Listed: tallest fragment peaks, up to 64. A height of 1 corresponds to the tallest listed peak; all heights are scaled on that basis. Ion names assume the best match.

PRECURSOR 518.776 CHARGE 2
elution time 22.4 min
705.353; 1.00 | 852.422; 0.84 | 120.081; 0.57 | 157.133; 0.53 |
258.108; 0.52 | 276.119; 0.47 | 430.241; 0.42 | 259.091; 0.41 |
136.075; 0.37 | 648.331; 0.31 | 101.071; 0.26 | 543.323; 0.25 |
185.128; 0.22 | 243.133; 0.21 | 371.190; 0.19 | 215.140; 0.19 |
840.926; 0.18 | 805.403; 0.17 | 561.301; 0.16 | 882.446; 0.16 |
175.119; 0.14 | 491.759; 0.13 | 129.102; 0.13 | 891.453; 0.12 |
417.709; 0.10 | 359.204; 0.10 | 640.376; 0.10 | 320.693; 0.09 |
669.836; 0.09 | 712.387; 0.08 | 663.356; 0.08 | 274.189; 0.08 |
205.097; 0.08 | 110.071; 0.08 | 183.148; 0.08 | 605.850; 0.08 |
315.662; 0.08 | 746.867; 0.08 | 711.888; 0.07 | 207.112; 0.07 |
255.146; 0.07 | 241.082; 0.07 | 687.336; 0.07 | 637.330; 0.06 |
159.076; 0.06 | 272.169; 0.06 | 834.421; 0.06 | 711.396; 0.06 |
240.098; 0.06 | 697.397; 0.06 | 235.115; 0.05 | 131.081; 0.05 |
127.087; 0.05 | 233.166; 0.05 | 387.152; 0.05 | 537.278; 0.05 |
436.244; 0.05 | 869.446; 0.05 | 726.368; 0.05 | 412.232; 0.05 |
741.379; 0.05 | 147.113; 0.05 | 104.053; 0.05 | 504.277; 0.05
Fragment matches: [(175.12, "y1 +R"), (274.19, "y2 +V"), (504.28, "y4 +TE"), (561.30, "y5 +G"), (648.33, "y6 +S"), (705.35, "y7 +G"), (852.42, "y8 +F"), (185.13, "b2 +AL"), (315.66, "y6-H2O(2+)"), (687.34, "y7-H2O"), (417.71, "y8-H2O(2+)"), (157.13, "a2"), (120.08, "immonium F")]
Best match: ALFGSGTEVR (firm)
Modifications: none; Elemental formula: C45H73N13O15; Share of listed intensity explained: 39%; From protein: Phenylalanine--tRNA ligase alpha subunit (pheS, B2UP39); Observed mass: 1035.537 Da; Order not shown by the fragments: A1-L2, T7-E8
Further peaks fit a co-eluting peptide: SALPHNKTQRFEAEATLGPLASPR, charge 5, m/z 519.08; its peaks: b2 159.08, y3 359.20, y4 430.24, y5 543.32, y6 640.38, y7 697.40

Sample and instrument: Organism of origin: Akkermansia muciniphila ATCC BAA-835. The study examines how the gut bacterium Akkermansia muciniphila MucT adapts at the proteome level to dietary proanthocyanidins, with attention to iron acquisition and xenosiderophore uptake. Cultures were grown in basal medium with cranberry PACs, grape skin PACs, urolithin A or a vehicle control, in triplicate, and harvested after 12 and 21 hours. Recorded for this sample: strain: MucT (ATCC BAA-835); material: cells; medium: basal medium; treatment: vehicle control; time: 12 h. Cleavage enzyme: trypsin. Instrument = Orbitrap Exploris 480; fragmentation = HCD.